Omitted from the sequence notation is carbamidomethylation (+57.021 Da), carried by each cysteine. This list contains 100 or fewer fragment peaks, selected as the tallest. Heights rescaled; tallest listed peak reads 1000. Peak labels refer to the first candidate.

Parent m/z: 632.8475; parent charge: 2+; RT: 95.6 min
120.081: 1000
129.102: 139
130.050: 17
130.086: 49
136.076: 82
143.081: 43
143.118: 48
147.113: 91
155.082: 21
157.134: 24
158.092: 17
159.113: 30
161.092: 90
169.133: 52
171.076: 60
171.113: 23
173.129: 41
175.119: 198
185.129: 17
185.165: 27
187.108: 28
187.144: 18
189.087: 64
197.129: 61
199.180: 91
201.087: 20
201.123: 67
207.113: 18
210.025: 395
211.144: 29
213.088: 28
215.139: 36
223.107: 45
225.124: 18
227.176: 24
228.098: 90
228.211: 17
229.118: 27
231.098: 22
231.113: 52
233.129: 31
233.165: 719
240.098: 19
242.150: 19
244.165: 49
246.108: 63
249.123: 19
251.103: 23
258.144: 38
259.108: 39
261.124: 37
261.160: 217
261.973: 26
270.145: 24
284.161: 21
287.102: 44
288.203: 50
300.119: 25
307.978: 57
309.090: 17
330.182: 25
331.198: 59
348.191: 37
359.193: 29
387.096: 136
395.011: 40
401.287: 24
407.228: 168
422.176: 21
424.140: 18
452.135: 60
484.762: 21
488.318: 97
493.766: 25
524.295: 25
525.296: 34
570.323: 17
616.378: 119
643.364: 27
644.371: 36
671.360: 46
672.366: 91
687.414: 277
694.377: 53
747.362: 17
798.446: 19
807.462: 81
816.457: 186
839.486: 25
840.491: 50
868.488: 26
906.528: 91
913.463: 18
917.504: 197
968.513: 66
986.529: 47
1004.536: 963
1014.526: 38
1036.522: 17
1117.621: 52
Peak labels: 175.119: y1 +R, 288.203: y2 +L, 401.287: y3 +L, 488.318: y4 +S, 616.378: y5 +Q, 687.414: y6 +A, 816.457: y7 +E, 917.504: y8 +T, 1004.536: y9 +S, 1117.621: y10 +L, 261.160: b2 +FL, 348.191: b3 +S, 158.092: y1-NH3, 798.446: y7-H2O, 986.529: y9-H2O, 493.766: y9-H2O^2, 330.182: b3-H2O, 233.165: a2, 161.092: int(ST-CO), 171.076: int(ST-H2O), 173.129: int(LS-CO), 189.087: int(ST), 199.180: int(LL-CO), 201.087: int(EA), 201.123: int(LS), 213.088: int(TE-H2O), 227.176: int(LL), 231.098: int(TE), 120.081: imm(F)
Rank 1: FLSTEAQSLLR (confident, 99%)
Modifications: none
Error: -1.5 ppm
Explained intensity: 59%
Cleavages seen: 10 of 10
From protein: Ribosomal protein S6 kinase alpha-1 (RPS6KA1, Q15418)
Measured neutral mass: 1263.680 Da

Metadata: organism=Homo sapiens. Sample conditions: strain: MOLM-14; material: cells; genotype: NRAS G12C; extract: multiplexed kinase inhibitor bead enrichment. The peptides come from proteins digested with trypsin. Instrument: Q Exactive HF, HCD.